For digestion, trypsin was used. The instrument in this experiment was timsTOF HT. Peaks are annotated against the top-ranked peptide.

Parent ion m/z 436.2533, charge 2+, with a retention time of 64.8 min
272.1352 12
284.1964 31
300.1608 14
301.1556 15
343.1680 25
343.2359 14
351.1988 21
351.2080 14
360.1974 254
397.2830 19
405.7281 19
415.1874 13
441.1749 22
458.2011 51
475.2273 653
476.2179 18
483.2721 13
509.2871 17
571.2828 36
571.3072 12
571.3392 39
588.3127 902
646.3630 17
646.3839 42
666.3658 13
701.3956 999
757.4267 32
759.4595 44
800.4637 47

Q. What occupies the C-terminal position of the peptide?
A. Arginine (R)

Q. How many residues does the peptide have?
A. Residues: 8.

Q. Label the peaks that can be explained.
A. 360.20 y_3 +ANR; 475.23 y_4 +D; 588.31 y_5 +L; 701.40 y_6 +L; 351.20 y_6^2+; 800.46 y_7 +V; 284.20 b_3 +AVL; 397.28 b_4 +L; 272.14 y_2-NH3; 343.17 y_3-NH3; 458.20 y_4-NH3; 571.28 y_5-NH3

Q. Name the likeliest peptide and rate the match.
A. AVLLDANR
Posterior probability: 99%

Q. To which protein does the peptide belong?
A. Tail fiber protein (A0A6M4B9N9, Pseudomonas phage), residues 79 to 86.

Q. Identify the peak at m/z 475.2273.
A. It is y_4 at m/z 475.2273: the last 4 residues (DANR), charge 1+.

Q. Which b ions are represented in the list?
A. b3 and b4.